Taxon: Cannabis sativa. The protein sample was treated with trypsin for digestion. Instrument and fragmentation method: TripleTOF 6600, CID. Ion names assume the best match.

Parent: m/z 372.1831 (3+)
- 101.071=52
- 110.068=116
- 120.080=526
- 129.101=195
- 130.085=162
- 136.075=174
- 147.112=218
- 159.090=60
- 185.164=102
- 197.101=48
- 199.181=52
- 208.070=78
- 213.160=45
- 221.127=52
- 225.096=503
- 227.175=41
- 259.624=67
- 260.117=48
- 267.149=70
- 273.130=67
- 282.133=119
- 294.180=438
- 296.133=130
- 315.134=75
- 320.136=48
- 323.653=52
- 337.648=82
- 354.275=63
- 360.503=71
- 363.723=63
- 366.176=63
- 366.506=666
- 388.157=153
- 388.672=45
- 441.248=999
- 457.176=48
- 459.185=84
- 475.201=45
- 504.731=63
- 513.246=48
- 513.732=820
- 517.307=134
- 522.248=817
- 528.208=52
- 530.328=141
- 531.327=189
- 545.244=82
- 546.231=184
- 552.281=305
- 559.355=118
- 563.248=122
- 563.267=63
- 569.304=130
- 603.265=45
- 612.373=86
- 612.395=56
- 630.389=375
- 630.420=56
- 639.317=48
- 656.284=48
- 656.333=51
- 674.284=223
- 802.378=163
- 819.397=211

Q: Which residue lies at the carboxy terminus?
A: Lysine, symbol K.

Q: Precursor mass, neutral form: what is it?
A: 1113.527 Da, which is the difference m/z − 1.00728 multiplied by 3.

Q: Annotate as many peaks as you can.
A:
  101.07 immonium Q
  110.07 immonium H
  120.08 immonium F
  129.10 y(1)-H2O
  130.09 y(1)-NH3
  136.08 immonium Y
  147.11 y(1)
  197.10 internal SH-CO
  221.13 y(3)(2+)
  225.10 internal SH
  294.18 y(2)
  296.13 b(3)
  337.65 b(6)(2+)
  366.18 parent-H2O(3+)
  366.51 parent-NH3(3+)
  388.16 internal SHY
  441.25 y(3)
  513.25 y(8)-H2O(2+)
  513.73 y(8)-NH3(2+)
  522.25 y(8)(2+)
  546.23 b(5)
  552.28 y(4)-NH3
  569.30 y(4)
  639.32 y(5)-NH3
  656.33 y(5)
  674.28 b(6)
  802.38 y(6)-NH3
  819.40 y(6)

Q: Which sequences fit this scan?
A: ASHYSQFFK - 0.99

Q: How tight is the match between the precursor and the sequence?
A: The mass error is +2.8 ppm, as the calculated m/z is 372.1821.

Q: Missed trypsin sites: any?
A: None present.